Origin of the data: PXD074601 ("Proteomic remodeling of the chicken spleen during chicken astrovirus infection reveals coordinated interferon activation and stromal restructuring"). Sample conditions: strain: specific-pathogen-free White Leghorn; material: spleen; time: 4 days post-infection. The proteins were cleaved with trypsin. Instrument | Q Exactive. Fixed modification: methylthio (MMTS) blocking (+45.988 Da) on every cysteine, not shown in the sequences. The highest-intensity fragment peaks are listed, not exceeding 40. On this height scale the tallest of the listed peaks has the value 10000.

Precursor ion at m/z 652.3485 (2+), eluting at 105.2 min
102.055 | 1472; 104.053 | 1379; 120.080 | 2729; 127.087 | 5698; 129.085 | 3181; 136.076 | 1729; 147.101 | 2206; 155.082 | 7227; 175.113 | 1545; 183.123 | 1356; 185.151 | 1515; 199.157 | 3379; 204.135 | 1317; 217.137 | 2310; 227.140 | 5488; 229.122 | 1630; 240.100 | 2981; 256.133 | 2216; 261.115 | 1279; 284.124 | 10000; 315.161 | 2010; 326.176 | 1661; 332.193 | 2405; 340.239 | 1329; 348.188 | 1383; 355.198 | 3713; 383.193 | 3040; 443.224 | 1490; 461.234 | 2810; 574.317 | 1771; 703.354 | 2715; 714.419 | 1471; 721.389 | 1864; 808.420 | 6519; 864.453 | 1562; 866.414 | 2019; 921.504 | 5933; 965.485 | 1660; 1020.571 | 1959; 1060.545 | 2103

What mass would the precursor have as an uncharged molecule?
Subtract 1.00728 from the m/z and multiply the result by 2: 1302.682 Da.

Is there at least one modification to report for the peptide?
None.

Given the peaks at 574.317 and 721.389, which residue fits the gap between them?
Peak-to-peak difference 147.072; matches phenylalanine (F), residue mass 147.068.

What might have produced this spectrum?
GPEVISFIEQGK (confident, 99%)

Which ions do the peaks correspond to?
* 102.055 = Imm-E
* 120.080 = Imm-F
* 127.087 = a(2)
* 155.082 = b(2)
* 204.135 = y(2)
* 256.133 = a(3)
* 284.124 = b(3)
* 332.193 = y(3)
* 355.198 = a(4)
* 383.193 = b(4)
* 443.224 = y(4)-H2O
* 461.234 = y(4)
* 574.317 = y(5)
* 721.389 = y(6)
* 808.420 = y(7)
* 921.504 = y(8)
* 1020.571 = y(9)

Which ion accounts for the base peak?
The ion at m/z 284.124 is b(3), corresponding to the first 3 residues (GPE), charge 1+.

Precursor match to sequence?
Taking 652.3483 as the calculated m/z, the error equals +0.4 ppm.

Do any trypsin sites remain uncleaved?
Zero missed sites.